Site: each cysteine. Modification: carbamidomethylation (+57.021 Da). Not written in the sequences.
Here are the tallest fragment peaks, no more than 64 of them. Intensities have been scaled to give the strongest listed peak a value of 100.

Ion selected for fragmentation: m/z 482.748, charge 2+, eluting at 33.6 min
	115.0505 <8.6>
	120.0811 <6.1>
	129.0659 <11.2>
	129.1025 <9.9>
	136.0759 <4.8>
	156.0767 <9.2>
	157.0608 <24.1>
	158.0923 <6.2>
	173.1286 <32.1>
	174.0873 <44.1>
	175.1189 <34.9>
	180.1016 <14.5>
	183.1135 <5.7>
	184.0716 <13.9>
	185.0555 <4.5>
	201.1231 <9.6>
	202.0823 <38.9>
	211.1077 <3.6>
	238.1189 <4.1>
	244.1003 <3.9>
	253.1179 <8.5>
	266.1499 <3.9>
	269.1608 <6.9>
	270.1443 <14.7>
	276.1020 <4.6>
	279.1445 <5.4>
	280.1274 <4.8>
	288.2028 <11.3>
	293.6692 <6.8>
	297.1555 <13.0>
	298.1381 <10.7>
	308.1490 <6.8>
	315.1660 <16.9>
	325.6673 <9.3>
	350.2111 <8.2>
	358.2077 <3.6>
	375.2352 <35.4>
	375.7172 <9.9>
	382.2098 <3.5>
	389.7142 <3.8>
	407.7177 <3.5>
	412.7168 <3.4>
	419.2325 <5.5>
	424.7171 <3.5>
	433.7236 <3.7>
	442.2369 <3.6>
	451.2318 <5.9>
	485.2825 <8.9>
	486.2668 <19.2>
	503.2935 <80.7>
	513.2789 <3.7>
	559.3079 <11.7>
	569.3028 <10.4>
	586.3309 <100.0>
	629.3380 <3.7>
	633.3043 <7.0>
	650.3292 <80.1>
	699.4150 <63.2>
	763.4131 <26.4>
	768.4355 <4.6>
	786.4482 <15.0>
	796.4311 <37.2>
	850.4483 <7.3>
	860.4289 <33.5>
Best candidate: NSLM(+15.99)QSLR
Conf.: secure, 99%
Also possible: none
PTMs: oxidation on M4
Calculated mass: 963.4808 Da
Share of listed intensity explained: 71%
Backbone bonds with an ion: 7 of 7
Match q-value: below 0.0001
Precursor neutral mass: 963.481 Da
Residues whose order the peaks leave open: none
Fragment ions:
- 158.0923: y1-NH3
- 173.1286: internal-SL-CO
- 174.0873: a2
- 175.1189: y1
- 183.1135: internal-SL-H2O
- 184.0716: b2-H2O
- 185.0555: b2-NH3
- 201.1231: internal-SL
- 202.0823: b2
- 276.1020: internal-M(+15.99)Q
- 288.2028: y2
- 293.6692: y5-CH4SO++
- 297.1555: b3-H2O
- 298.1381: b3-NH3
- 315.1660: b3
- 325.6673: y5++
- 350.2111: y6-CH4SO++
- 358.2077: y3-NH3
- 375.2352: y3
- 382.2098: y6++
- 485.2825: y4-H2O
- 486.2668: y4-NH3
- 503.2935: y4
- 586.3309: y5-CH4SO
- 633.3043: y5-NH3
- 650.3292: y5
- 699.4150: y6-CH4SO
- 763.4131: y6
- 786.4482: y7-CH4SO
- 850.4483: y7

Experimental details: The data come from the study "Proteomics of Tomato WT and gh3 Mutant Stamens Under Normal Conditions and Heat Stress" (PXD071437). Taxonomy: Solanum lycopersicum. Recorded for this sample: strain: Micro-Tom; material: stamens from 10 mm floral buds. The protease used was trypsin. Spectra were acquired on Q Exactive.